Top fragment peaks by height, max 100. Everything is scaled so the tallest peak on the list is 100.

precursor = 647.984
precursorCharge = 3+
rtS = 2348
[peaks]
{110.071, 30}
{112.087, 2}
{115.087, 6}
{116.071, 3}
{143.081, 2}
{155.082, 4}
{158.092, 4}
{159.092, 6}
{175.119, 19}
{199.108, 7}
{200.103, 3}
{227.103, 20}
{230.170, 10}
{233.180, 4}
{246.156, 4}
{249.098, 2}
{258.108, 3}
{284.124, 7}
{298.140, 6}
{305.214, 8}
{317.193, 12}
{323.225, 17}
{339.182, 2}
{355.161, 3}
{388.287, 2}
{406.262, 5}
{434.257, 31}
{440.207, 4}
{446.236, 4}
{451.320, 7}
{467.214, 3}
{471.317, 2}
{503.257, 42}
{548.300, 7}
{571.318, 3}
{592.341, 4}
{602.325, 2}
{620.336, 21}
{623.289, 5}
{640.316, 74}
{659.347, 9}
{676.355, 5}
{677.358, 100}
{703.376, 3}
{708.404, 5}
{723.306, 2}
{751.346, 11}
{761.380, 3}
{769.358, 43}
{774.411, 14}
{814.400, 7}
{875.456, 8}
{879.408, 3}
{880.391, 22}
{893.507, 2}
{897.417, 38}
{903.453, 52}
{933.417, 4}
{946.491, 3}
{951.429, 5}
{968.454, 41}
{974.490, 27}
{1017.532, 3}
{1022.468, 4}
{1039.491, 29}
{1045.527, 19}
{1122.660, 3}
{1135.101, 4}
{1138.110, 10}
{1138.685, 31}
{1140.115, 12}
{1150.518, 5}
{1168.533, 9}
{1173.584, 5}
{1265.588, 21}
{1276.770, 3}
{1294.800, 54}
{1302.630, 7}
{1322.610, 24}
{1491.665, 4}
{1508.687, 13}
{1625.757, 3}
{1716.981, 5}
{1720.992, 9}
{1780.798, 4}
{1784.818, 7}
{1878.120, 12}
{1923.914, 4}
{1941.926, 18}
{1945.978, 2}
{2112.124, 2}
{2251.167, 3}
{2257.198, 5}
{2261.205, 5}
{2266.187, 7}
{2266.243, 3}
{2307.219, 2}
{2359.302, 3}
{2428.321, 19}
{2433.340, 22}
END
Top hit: (+304.21)-EWGPEAAQEHGEAAR, 99%
Molecular formula: C77[13C]7H125N23[15N]2O28 | Theoretical neutral mass: 1940.9301 Da | Share of listed intensity explained: 73% | Bond coverage: 14 of 14 | Stretches of unproven order: none
Assignments: 175.119 = y_1; 246.156 = y_2; 317.193 = y_3; 446.236 = y_4; 503.257 = y_5; 640.316 = y_6; 769.358 = y_7; 897.417 = y_8; 968.454 = y_9; 1039.491 = y_10; 1168.533 = y_11; 1265.588 = y_12; 1322.610 = y_13; 1508.687 = y_14; 434.257 = b_1; 620.336 = b_2; 677.358 = b_3; 774.411 = b_4; 903.453 = b_5; 974.490 = b_6; 1045.527 = b_7; 1173.584 = b_8; 1302.630 = b_9; 1625.757 = b_12; 158.092 = y_1-NH3; 623.289 = y_6-NH3; 751.346 = y_7-H2O; 879.408 = y_8-H2O; 880.391 = y_8-NH3; 440.207 = y_8-H2O^2; 951.429 = y_9-NH3; 1022.468 = y_10-NH3; 1150.518 = y_11-H2O; 1491.665 = y_14-NH3; 602.325 = b_2-H2O; 659.347 = b_3-H2O; 406.262 = a_1; 592.341 = a_2; 875.456 = a_5; 946.491 = a_6; 1017.532 = a_7; 1941.926 = precursor; 115.087 = int. AA-CO; 143.081 = int. AA; 155.082 = int. GP; 199.108 = int. PE-CO; 200.103 = int. AQ; 227.103 = int. PE; 258.108 = int. QE; 284.124 = int. GPE; 298.140 = int. PEA; 355.161 = int. GPEA; 110.071 = imm H; 112.087 = imm R-NH3; 159.092 = imm W; 305.214 = cleaved tag

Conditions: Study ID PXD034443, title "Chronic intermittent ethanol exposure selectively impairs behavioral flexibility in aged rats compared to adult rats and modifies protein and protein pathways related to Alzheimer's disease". Organism of origin: Rattus norvegicus. Recorded for this sample: material: hippocampus; time: young adult (8 weeks old at start); tmt mix: ethanol gavage and water gavage rats; fraction: 8. The protease used was trypsin. Instrument used: Q Exactive HF.